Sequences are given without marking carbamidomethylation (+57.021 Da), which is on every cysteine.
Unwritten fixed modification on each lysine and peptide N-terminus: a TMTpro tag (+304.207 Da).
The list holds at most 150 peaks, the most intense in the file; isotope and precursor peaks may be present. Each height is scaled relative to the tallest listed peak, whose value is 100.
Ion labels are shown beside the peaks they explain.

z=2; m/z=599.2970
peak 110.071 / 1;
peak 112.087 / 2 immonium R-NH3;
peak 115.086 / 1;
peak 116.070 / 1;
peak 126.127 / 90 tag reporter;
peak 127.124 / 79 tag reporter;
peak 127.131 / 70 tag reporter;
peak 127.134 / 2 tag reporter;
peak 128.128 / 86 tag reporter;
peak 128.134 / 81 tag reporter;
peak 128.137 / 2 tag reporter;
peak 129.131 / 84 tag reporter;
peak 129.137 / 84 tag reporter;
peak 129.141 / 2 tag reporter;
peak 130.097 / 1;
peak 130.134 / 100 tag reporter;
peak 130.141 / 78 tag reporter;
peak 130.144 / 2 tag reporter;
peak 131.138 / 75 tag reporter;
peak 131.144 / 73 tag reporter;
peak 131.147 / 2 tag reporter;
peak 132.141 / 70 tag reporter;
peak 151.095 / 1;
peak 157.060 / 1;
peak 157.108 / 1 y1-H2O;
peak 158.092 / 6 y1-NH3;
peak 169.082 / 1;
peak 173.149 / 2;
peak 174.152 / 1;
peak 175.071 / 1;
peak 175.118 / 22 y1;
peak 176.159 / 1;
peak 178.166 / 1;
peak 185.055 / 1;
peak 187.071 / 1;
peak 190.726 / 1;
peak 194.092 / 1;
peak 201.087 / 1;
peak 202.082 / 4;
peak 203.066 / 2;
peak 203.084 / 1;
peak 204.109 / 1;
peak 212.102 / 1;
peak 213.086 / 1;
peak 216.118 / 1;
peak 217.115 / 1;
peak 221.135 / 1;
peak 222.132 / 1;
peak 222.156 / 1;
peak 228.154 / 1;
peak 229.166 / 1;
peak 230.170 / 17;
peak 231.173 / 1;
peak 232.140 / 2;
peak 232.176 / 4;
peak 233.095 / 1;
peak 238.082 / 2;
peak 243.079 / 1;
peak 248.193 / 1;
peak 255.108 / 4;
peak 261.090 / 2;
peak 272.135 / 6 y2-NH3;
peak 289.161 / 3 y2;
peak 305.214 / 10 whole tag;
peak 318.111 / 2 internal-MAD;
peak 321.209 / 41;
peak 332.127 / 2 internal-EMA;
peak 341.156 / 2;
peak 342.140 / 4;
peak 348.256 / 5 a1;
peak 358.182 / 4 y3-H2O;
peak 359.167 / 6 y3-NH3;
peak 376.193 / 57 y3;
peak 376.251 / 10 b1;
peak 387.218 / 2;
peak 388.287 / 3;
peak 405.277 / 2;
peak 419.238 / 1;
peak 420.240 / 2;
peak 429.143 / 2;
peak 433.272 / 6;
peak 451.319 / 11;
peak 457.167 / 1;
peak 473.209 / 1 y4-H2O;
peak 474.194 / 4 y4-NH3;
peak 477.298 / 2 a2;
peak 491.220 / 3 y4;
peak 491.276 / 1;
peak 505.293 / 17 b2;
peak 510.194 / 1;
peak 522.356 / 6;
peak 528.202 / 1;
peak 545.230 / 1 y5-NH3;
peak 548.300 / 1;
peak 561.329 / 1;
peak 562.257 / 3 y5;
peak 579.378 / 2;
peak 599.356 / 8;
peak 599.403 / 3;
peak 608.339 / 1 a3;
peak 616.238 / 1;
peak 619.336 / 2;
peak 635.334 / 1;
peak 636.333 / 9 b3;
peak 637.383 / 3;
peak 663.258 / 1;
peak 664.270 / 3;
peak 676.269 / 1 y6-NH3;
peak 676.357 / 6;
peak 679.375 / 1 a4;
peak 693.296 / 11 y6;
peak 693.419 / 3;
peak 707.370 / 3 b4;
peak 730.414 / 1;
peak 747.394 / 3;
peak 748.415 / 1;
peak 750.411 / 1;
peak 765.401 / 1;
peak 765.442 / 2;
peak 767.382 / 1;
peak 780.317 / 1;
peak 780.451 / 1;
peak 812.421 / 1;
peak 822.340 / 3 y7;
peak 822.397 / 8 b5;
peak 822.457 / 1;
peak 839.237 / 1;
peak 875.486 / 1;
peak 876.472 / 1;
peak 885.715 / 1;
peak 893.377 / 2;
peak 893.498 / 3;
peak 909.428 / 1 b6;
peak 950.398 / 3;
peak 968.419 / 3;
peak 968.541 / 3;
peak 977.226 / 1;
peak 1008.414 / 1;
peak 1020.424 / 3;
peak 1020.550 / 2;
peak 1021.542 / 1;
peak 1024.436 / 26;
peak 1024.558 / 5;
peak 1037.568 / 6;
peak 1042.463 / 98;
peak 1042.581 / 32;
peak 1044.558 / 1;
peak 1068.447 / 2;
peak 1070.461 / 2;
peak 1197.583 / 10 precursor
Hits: {"AEMADSNR": 0.99}
Modified residues: only the fixed ones
Calculated mass: 1196.5780 Da
Precursor mass error: +1.2 ppm
Intensity explained: 75%
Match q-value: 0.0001

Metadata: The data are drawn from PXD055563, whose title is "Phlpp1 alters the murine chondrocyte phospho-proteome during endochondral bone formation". Material from Mus musculus was analysed. Conditions of this sample: material: chondrocytes; extract: total protein (unenriched); fraction: 12. Proteins were cut into peptides with trypsin. The experiment used Orbitrap Fusion Lumos as its mass spectrometer.